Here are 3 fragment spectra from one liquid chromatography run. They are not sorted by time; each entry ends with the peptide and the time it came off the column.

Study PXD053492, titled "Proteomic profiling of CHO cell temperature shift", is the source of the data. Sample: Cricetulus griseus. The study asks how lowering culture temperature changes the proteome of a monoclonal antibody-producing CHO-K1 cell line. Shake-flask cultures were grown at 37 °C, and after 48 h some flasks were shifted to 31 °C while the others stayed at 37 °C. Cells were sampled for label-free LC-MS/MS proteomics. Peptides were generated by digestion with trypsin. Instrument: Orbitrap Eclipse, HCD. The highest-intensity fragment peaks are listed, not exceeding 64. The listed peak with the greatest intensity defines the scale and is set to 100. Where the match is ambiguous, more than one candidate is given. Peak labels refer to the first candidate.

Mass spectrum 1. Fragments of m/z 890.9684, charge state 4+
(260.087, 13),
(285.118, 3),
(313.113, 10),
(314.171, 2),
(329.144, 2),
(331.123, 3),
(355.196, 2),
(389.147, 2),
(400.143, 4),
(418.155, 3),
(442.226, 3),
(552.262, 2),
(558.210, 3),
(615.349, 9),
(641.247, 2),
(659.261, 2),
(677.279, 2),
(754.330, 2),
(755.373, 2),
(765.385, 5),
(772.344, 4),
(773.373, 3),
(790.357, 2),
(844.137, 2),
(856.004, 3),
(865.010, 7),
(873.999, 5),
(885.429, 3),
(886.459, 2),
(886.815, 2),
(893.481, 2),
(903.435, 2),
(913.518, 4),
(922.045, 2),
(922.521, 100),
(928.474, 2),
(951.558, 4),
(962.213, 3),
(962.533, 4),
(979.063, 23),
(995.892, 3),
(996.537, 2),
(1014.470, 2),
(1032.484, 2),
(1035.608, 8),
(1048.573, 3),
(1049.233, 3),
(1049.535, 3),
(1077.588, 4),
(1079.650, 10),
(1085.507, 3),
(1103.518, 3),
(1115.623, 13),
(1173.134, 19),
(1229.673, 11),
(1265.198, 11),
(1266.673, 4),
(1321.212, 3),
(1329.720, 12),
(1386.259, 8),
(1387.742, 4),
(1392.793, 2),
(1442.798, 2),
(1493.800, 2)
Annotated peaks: 951.558 y8, 1079.650 y9, 1392.793 y12, 873.999 y15^2+, 922.521 y16^2+, 615.349 y16^3+, 979.063 y17^2+, 1035.608 y18^2+, 1115.623 y19^2+, 1173.134 y20^2+, 1229.673 y21^2+, 1265.198 y22^2+, 1329.720 y23^2+, 886.815 y23^3+, 1386.259 y24^2+, 1442.798 y25^2+, 962.213 y25^3+, 995.892 y26^3+, 1048.573 y28^3+, 1077.588 y29^3+, 260.087 b3, 331.123 b4, 418.155 b5, 677.279 b8, 790.357 b9, 903.435 b10, 1032.484 b11, 1103.518 b12, 913.518 y16-H2O^2+, 1321.212 y23-NH3^2+, 313.113 b4-H2O, 400.143 b5-H2O, 558.210 b7-H2O, 659.261 b8-H2O, 772.344 b9-H2O, 885.429 b10-H2O, 1014.470 b11-H2O, 1085.507 b12-H2O, 886.459 parent-H2O^4+, 314.171 internal-LEA, 389.147 internal-LDC[Carbamidomethyl], 442.226 internal-PTDK
Sequence: DGSASGTTLLEALDC[Carbamidomethyl]ILPPTRPTDKPLRLPLQD [0.99]
Retention time: 132.5 min

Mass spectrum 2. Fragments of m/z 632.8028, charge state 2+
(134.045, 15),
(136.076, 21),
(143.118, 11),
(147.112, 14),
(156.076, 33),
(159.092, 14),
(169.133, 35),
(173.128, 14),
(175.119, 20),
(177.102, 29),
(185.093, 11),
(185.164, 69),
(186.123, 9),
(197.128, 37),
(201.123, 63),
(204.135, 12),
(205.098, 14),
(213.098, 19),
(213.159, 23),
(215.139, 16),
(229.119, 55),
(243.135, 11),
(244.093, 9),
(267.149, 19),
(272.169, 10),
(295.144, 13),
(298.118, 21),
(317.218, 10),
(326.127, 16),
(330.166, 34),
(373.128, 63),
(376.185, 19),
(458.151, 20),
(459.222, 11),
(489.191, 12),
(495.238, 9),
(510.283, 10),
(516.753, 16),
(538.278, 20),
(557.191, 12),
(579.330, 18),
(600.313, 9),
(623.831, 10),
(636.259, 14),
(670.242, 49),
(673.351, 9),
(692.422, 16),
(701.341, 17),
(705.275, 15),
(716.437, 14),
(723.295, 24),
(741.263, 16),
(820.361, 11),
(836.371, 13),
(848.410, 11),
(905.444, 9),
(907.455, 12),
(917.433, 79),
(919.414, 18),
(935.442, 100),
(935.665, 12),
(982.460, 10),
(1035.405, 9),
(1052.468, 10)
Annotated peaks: 134.045 y1, 330.166 y3, 213.159 b2, 538.278 b5, 701.341 b6, 848.410 b7, 935.442 b8, 516.753 b9^2+, 917.433 b8-H2O, 459.222 b8-H2O^2+, 185.164 a2, 510.283 a5, 673.351 a6, 326.127 internal-GMH, 489.191 internal-GMHY, 136.076 imm. Y
Sequence: VIGMHYFSPVD [0.99]
Retention time: 86.7 min

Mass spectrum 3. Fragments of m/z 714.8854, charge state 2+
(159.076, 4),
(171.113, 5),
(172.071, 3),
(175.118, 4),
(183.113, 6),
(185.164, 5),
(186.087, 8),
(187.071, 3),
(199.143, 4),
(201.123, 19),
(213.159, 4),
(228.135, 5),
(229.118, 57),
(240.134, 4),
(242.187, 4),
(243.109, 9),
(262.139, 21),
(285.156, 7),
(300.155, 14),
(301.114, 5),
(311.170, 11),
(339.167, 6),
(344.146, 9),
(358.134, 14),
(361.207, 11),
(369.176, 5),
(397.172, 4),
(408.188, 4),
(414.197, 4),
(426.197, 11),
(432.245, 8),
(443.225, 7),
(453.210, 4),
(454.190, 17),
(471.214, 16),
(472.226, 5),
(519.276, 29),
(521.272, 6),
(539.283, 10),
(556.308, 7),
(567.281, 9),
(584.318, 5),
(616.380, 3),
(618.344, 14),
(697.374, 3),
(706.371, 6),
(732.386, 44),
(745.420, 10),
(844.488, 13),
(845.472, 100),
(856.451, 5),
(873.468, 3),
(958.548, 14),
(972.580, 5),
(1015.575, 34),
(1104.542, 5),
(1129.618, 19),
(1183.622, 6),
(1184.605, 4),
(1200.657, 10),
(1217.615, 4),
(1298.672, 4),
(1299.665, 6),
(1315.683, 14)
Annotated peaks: 262.139 y2, 361.207 y3, 432.245 y4, 519.276 y5, 618.344 y6, 732.386 y7, 845.472 y8, 958.548 y9, 1015.575 y10, 1129.618 y11, 1200.657 y12, 1315.683 y13, 229.118 b2, 300.155 b3, 414.197 b4, 471.214 b5, 556.308 y11-H2O^2+, 1183.622 y12-NH3, 397.172 b4-NH3, 453.210 b5-H2O, 454.190 b5-NH3, 567.281 b6-NH3, 201.123 a2, 443.225 a5, 706.371 parent-NH3^2+, 159.076 internal-SA, 171.113 internal-GI, 172.071 internal-NG, 186.087 internal-AN, 187.071 internal-DA, 228.135 internal-LN, 243.109 internal-ANG, 285.156 internal-NGI, 301.114 internal-DAN, 358.134 internal-DANG
Sequence: IDANGILNVSAVDK [0.99]
Retention time: 85.1 min